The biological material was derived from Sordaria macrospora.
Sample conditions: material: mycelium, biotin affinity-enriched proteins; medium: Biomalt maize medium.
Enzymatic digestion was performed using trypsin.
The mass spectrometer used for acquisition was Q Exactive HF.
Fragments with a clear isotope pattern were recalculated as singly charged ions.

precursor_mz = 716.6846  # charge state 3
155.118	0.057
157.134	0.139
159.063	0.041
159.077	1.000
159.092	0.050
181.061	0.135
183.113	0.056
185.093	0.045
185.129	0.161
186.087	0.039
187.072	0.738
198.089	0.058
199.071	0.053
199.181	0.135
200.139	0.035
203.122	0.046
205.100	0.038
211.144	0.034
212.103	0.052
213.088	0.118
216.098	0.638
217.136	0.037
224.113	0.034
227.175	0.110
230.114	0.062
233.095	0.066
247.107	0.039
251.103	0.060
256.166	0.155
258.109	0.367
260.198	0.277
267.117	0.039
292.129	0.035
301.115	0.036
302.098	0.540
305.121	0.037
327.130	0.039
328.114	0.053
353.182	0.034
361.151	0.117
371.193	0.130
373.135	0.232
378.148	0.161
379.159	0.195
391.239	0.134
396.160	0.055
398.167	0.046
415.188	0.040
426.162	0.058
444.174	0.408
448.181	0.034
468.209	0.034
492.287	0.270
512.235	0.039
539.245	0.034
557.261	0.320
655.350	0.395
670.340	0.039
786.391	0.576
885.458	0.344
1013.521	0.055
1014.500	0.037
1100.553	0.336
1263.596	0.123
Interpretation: DAN[+0.9840]AALLSQYSQVMYTMLK
Confidence in the match: very high
Monoisotopic mass: 2147.0279 Da; Error: +1.9 ppm; Measured neutral mass: 2147.032 Da; Order not shown by the fragments: D1-A2, S8-Y10, L18-K19
Marked peaks: 157.134 (AL-28 internal) | 159.077 (a2) | 185.129 (AL internal) | 187.072 (b2) | 198.089 (SQ-18 internal) | 199.181 (LL-28 internal) | 205.100 (TM-28 internal) | 216.098 (SQ internal) | 227.175 (LL internal) | 233.095 (TM internal) | 251.103 (YS internal) | 256.166 (AAL internal) | 258.109 (AN[+0.9840]A internal) | 260.198 (y2) | 292.129 (QY internal) | 302.098 (b3) | 371.193 (N[+0.9840]AAL internal) | 373.135 (b4) | 378.148 (MYT-18 internal) | 391.239 (y3) | 396.160 (MYT internal) | 426.162 (b5-18) | 444.174 (b5) | 492.287 (y4) | 539.245 (b6-18) | 557.261 (b6) | 655.350 (y5) | 670.340 (b7) | 786.391 (y6) | 885.458 (y7) | 1013.521 (y8) | 1100.553 (y9) | 1263.596 (b12)